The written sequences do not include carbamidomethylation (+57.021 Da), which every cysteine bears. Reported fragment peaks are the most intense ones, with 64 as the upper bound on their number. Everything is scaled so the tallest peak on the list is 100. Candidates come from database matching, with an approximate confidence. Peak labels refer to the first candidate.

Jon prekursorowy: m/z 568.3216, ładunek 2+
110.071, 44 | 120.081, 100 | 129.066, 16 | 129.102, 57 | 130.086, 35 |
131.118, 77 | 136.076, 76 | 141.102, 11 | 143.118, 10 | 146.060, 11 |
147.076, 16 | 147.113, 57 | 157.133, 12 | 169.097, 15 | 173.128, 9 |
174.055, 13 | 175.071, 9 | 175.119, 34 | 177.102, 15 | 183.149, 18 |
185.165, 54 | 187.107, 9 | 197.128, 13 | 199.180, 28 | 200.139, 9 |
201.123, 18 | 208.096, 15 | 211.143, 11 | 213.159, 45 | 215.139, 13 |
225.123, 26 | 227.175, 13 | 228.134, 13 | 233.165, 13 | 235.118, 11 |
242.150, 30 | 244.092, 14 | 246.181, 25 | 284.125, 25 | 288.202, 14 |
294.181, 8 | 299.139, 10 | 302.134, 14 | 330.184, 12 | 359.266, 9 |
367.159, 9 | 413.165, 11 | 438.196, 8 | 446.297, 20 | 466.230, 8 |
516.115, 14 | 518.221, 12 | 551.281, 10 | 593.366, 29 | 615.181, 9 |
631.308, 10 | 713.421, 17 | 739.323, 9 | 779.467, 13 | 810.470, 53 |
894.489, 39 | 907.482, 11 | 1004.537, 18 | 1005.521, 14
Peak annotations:
imm(F): 120.081
y1-H2O: 129.102
y1-NH3: 130.086
y1: 147.113
b2-NH3: 225.123
b2: 242.150
y2: 246.181
DSV-H2O internal: 284.125
DSV internal: 302.134
y3: 359.266
y4: 446.297
y5: 593.366
y7: 779.467
y8: 894.489
y9-H2O: 1004.537
y9-NH3: 1005.521
Putative peptide: LQDSVFSIVK, confident, 99%
Chemical formula: C52H86N12O16; Theoretical neutral mass: 1134.6285 Da; Precursor error: +0.2 ppm; Share of listed intensity explained: 37%; Cleavages seen: 7 of 9; Residues the ladder does not order: L1-Q2, S4-V5

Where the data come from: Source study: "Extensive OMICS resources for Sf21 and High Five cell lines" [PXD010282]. The study covers Spodoptera frugiperda and Trichoplusia ni. Conditions of this sample: strain: Sf21; material: cells; extract: tryptic peptides, high pH reversed-phase prefractionated; method: MaxQuant Andromeda peak list, HCD FTMS. The protease used was trypsin. The software merged each recognised isotope cluster into one peak at charge 1.